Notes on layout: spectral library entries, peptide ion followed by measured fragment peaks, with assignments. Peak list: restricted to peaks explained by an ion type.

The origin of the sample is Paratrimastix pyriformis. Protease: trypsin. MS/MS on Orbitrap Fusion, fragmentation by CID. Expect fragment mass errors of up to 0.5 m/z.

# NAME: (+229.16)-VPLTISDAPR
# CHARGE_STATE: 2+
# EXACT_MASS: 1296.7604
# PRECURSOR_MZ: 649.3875
MZ=255.25|INT=2 [y2-NH3]
MZ=272.29|INT=2 [y2]
MZ=301.37|INT=17 [a1]
MZ=329.34|INT=33 [b1]
MZ=343.31|INT=33 [y3]
MZ=539.36|INT=2 [b3]
MZ=753.54|INT=2 [b5]
MZ=759.38|INT=3 [y7]
MZ=955.74|INT=47 [b7]
MZ=969.70|INT=100 [y9]
MZ=1026.61|INT=6 [b8]
$$$$
Match probability: 0.99

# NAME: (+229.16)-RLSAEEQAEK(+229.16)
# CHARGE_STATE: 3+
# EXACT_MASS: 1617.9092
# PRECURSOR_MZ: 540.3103
MZ=376.29|INT=27 [y1]
MZ=377.19|INT=3 [y1 isotope]
MZ=393.79|INT=37 [b5++]
MZ=458.49|INT=55 [b6++]
MZ=505.30|INT=50 [y2]
MZ=506.46|INT=5 [y2 isotope]
MZ=522.48|INT=87 [b7++]
MZ=534.51|INT=100 [precursor-H2O+++]
MZ=557.98|INT=16 [b8++]
MZ=576.51|INT=51 [y3]
MZ=622.46|INT=21 [b9++]
MZ=704.31|INT=15 [y4]
MZ=705.51|INT=5 [y4 isotope]
MZ=769.55|INT=13 [b5-NH3]
MZ=786.35|INT=7 [b5]
MZ=833.59|INT=15 [y5]
MZ=915.58|INT=9 [b6]
$$$$
Match probability: 0.99

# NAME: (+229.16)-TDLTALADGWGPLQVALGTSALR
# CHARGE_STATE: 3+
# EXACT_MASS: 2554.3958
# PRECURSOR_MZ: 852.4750
MZ=446.14|INT=17 [b2 or y4]
MZ=547.32|INT=21 [y5]
MZ=548.25|INT=9 [y5 isotope]
MZ=604.36|INT=80 [y6]
MZ=605.47|INT=25 [y6 isotope]
MZ=641.82|INT=9 [y13++]
MZ=665.78|INT=38 [b11++]
MZ=717.42|INT=23 [y7]
MZ=763.70|INT=11 [y15++]
MZ=788.35|INT=31 [y8]
MZ=789.40|INT=9 [y8 isotope]
MZ=821.05|INT=15 [y16++]
MZ=844.61|INT=12 [b6]
MZ=884.82|INT=100 [b15++]
MZ=887.42|INT=17 [y9]
MZ=915.42|INT=21 [b7]
MZ=919.96|INT=22 [b16++]
MZ=976.98|INT=59 [b17++]
MZ=1030.51|INT=13 [b8]
MZ=1055.94|INT=12 [y21++ or b19++]
MZ=1087.67|INT=23 [b9]
MZ=1088.60|INT=13 [b9 isotope]
MZ=1225.89|INT=9 [y12]
MZ=1273.76|INT=32 [b10]
MZ=1330.90|INT=30 [b11]
MZ=1331.88|INT=24 [b11 isotope]
$$$$
Match probability: 0.99

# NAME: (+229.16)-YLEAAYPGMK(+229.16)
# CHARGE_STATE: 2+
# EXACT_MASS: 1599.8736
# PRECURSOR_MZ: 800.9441
MZ=365.31|INT=5 [a1]
MZ=376.35|INT=7 [y1]
MZ=393.22|INT=14 [b1]
MZ=478.35|INT=3 [a2]
MZ=506.31|INT=14 [b2]
MZ=507.38|INT=3 [y2]
MZ=564.28|INT=4 [y3]
MZ=607.35|INT=4 [a3]
MZ=635.40|INT=31 [b3]
MZ=661.38|INT=100 [y4]
MZ=706.43|INT=27 [b4]
MZ=749.50|INT=3 [a5]
MZ=777.43|INT=45 [b5]
MZ=778.58|INT=4 [b5 isotope]
MZ=791.91|INT=6 [precursor-H2O++]
MZ=824.52|INT=29 [y5]
MZ=895.39|INT=13 [y6]
MZ=896.34|INT=4 [y6 isotope]
MZ=912.52|INT=8 [a6]
MZ=940.63|INT=57 [b6]
MZ=966.65|INT=25 [y7]
MZ=1077.63|INT=3 [y8-H2O]
MZ=1094.61|INT=2 [b8]
MZ=1095.55|INT=14 [y8]
MZ=1096.50|INT=3 [y8 isotope]
MZ=1208.70|INT=14 [y9]
MZ=1209.56|INT=2 [y9 isotope]
MZ=1225.70|INT=4 [b9]
$$$$
Match probability: 0.99

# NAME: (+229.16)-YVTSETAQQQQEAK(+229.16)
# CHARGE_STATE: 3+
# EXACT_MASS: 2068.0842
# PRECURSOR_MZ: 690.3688
MZ=376.31|INT=49 [y1]
MZ=377.38|INT=10 [y1 isotope]
MZ=416.91|INT=7 [y5++]
MZ=447.24|INT=67 [y2]
MZ=448.27|INT=16 [y2 isotope]
MZ=482.47|INT=28 [b7-H2O++]
MZ=491.47|INT=9 [b7++]
MZ=545.08|INT=16 [y7++]
MZ=558.33|INT=5 [y3-H2O]
MZ=576.26|INT=42 [y3]
MZ=577.33|INT=13 [y3 isotope]
MZ=580.43|INT=7 [y8++]
MZ=593.30|INT=4 [b3]
MZ=619.47|INT=32 [b9++]
MZ=683.48|INT=14 [b10++]
MZ=704.36|INT=23 [y4]
MZ=705.38|INT=12 [y4 isotope]
MZ=738.82|INT=8 [y11++]
MZ=747.67|INT=52 [b11++]
MZ=809.44|INT=11 [b5]
MZ=810.46|INT=7 [b5 isotope]
MZ=812.30|INT=100 [b12++]
MZ=815.40|INT=7 [y5-NH3]
MZ=816.47|INT=5 [y5-NH3 isotope]
MZ=832.45|INT=14 [y5]
MZ=833.38|INT=6 [y5 isotope]
MZ=847.88|INT=28 [b13++]
MZ=910.34|INT=14 [b6]
MZ=911.48|INT=8 [b6 isotope]
MZ=960.59|INT=7 [y6]
MZ=981.48|INT=20 [b7]
MZ=982.53|INT=13 [b7 isotope]
MZ=1109.57|INT=31 [b8]
MZ=1110.67|INT=19 [b8 isotope]
MZ=1237.63|INT=8 [b9]
MZ=1365.77|INT=6 [b10]
$$$$
Match probability: 0.99

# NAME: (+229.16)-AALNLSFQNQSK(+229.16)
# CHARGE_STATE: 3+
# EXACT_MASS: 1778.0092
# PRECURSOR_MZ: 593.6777
MZ=296.22|INT=4 [y3++]
MZ=353.23|INT=17 [y4++]
MZ=372.30|INT=6 [b2]
MZ=376.31|INT=71 [y1]
MZ=377.31|INT=10 [y1 isotope]
MZ=400.21|INT=24 [b6++]
MZ=417.42|INT=21 [y5++]
MZ=463.32|INT=100 [y2]
MZ=464.87|INT=97 [b7-H2O++]
MZ=473.99|INT=17 [b7++]
MZ=485.33|INT=7 [b3]
MZ=490.92|INT=28 [y6++]
MZ=534.26|INT=6 [y7++]
MZ=574.28|INT=17 [y3-NH3]
MZ=575.28|INT=6 [y3-NH3 isotope]
MZ=587.88|INT=14 [precursor-H2O+++]
MZ=599.38|INT=14 [b4]
MZ=600.49|INT=5 [b4 isotope]
MZ=650.03|INT=13 [b10-H2O++]
MZ=658.68|INT=48 [b10++]
MZ=688.34|INT=16 [y4-NH3]
MZ=689.48|INT=7 [y4-NH3 isotope]
MZ=702.67|INT=84 [b11++]
MZ=704.53|INT=4 [y10++]
MZ=705.37|INT=29 [y4]
MZ=706.38|INT=12 [y4 isotope]
MZ=712.42|INT=23 [b5]
MZ=713.59|INT=12 [b5 isotope]
MZ=781.46|INT=17 [b6-H2O]
MZ=799.45|INT=43 [b6]
MZ=816.37|INT=14 [y5-NH3]
MZ=817.48|INT=5 [y5-NH3 isotope]
MZ=833.45|INT=11 [y5]
MZ=834.47|INT=6 [y5 isotope]
MZ=946.51|INT=25 [b7]
MZ=947.57|INT=16 [b7 isotope]
MZ=1074.63|INT=14 [b8]
$$$$
Match probability: 0.99